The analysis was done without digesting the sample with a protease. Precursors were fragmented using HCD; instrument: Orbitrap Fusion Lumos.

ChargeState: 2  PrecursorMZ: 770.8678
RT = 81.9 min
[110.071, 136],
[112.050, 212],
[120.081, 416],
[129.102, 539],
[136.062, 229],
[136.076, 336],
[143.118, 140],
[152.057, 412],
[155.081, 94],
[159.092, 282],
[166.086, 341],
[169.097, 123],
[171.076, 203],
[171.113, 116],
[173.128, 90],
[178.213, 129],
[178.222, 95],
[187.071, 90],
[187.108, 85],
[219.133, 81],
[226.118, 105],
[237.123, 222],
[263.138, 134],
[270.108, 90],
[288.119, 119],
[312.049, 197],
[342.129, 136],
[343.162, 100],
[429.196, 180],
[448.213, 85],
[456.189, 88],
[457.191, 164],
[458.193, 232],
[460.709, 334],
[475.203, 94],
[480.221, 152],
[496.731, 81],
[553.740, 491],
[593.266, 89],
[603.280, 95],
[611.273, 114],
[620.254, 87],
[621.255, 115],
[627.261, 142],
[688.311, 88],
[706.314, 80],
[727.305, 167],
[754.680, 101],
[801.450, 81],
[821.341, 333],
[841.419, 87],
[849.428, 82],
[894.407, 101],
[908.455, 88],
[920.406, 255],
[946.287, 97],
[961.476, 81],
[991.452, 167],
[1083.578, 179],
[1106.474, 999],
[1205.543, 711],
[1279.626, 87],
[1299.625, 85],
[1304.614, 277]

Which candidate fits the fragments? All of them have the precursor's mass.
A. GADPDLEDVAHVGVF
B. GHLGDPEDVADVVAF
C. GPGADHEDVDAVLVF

B - GHLGDPEDVADVVAF.

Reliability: very strong
Fragment ions: 1106.474 b11, 1205.543 b12, 553.740 b11 2+, 120.081 immonium F, 166.086 y1, 460.709 b9 2+, 821.341 b8, 1304.614 b13, 920.406 b9, 237.123 y2, 991.452 b10, 480.221 b5, 627.261 int. PEDVAD, 143.118 int. LG-CO, 110.071 immonium H, 342.129 int. DPE, 171.113 int. LG, 603.280 b12 2+, 187.071 int. AD, 270.108 int. GDP, 688.311 b7-H2O, 706.314 b7